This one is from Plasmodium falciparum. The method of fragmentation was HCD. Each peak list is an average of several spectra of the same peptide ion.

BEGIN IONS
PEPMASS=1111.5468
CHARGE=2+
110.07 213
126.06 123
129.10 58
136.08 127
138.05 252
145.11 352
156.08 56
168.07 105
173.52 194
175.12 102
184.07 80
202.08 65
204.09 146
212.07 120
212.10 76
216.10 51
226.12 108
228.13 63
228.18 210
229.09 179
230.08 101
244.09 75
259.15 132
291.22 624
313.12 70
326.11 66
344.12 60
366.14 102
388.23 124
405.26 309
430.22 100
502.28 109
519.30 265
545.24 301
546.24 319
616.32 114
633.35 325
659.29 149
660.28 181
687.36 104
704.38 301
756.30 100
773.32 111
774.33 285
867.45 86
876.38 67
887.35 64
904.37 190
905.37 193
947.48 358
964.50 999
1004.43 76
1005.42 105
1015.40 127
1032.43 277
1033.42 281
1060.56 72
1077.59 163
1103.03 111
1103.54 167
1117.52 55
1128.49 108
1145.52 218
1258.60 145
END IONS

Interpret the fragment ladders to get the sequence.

Precursor (2+) at m/z 1111.5468: neutral mass 2221.079 Da.

Beginning at water plus a proton (19.018), read the y ions from the C-terminus:
y1 291.22: +272.20 = K(+144.10)
y2 405.26: +114.04 = N
y3 519.30: +114.04 = N
y4 633.35: +114.05 = N
y5 704.38: +71.03 = A
y6 867.45: +163.07 = Y
y7 964.50: +97.05 = P
y8 1077.59: +113.09 = L/I
From the final y ion to the whole peptide (MH+): 1144.50 = a stretch of undetermined residues

Reading from the N-terminal end, the b series starts at a proton (1.007):
b1 259.15: +258.14 = N with the terminal +144.10
b3 430.22: +171.07 = maybe G + N; order not shown
b4 545.24: +115.02 = D
b5 659.29: +114.05 = N
b7 904.37: +245.08 = maybe M + N; order not shown
b8 1032.43: +128.06 = Q
b9 1145.52: +113.09 = L/I
b10 1258.60: +113.08 = L/I

Result: (itraq4)-N{171.07}DN{245.08}QLLPYANNNK(itraq4), incomplete where a mass is shown. Each L may be isoleucine.

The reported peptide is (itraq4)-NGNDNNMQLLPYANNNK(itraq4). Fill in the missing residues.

Gap 171.07 -> GN (171.064)
Gap 245.08 -> NM (245.083)
The whole peptide comes to 2221.079 Da, against 2221.079 measured.

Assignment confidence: near certain, 99%
Fragment assignments:
m/z 136.08: Imm-Y
m/z 145.11: cleaved tag
m/z 202.08: ND-CO internal
m/z 229.09: NN internal
m/z 230.08: ND internal
m/z 259.15: b(1)+
m/z 291.22: y(1)+
m/z 344.12: NDN internal
m/z 388.23: y(2)-NH3+
m/z 405.26: y(2)+
m/z 430.22: b(3)+
m/z 502.28: y(3)-NH3+
m/z 519.30: y(3)+
m/z 545.24: b(4)+
m/z 616.32: y(4)-NH3+
m/z 633.35: y(4)+
m/z 659.29: b(5)+
m/z 687.36: y(5)-NH3+
m/z 704.38: y(5)+
m/z 756.30: b(6)-NH3+
m/z 867.45: y(6)+
m/z 876.38: a(7)+
m/z 887.35: b(7)-NH3+
m/z 904.37: b(7)+
m/z 905.37: b(7)+ isotope
m/z 947.48: y(7)-NH3+
m/z 964.50: y(7)+
m/z 1004.43: a(8)+
m/z 1015.40: b(8)-NH3+
m/z 1032.43: b(8)+
m/z 1033.42: b(8)+ isotope
m/z 1060.56: y(8)-NH3+
m/z 1077.59: y(8)+
m/z 1103.03: p-NH3++
m/z 1103.54: p-NH3++ isotope
m/z 1117.52: a(9)+
m/z 1128.49: b(9)-NH3+
m/z 1145.52: b(9)+
m/z 1258.60: b(10)+